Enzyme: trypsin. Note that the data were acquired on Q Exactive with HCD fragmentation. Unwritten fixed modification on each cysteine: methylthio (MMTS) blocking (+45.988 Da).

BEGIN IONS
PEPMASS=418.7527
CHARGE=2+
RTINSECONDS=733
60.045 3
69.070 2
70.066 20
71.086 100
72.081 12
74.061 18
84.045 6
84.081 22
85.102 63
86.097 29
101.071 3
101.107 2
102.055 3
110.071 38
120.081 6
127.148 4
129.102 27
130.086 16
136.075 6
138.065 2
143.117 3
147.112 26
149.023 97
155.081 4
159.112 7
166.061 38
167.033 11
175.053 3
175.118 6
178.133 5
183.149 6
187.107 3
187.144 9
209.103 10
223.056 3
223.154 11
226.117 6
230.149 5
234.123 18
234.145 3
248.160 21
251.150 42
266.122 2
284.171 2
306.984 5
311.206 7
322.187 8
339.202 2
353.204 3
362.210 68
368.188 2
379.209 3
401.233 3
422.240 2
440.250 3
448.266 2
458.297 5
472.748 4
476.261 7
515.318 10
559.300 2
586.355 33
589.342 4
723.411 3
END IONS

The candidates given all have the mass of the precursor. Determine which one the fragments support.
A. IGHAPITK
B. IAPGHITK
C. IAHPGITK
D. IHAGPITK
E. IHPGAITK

D = IHAGPITK. Matched b and y ions: 8 for A, 7 for B, 8 for C, 12 for D and 8 for E.

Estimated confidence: 0.99
Fragment matches:
* 70.066 = immonium P
* 74.061 = immonium T
* 84.081 = immonium K-NH3
* 86.097 = immonium L/I
* 101.107 = immonium K
* 110.071 = immonium H
* 129.102 = y1-H2O
* 130.086 = y1-NH3
* 147.112 = y1
* 223.154 = a2
* 226.117 = int AGP
* 230.149 = y2-H2O
* 248.160 = y2
* 251.150 = b2
* 266.122 = int HAG
* 322.187 = b3
* 339.202 = int AGPI
* 353.204 = y7-H2O++
* 362.210 = y7++
* 379.209 = b4
* 448.266 = a5
* 458.297 = y4
* 476.261 = b5
* 515.318 = y5
* 586.355 = y6
* 589.342 = b6
* 723.411 = y7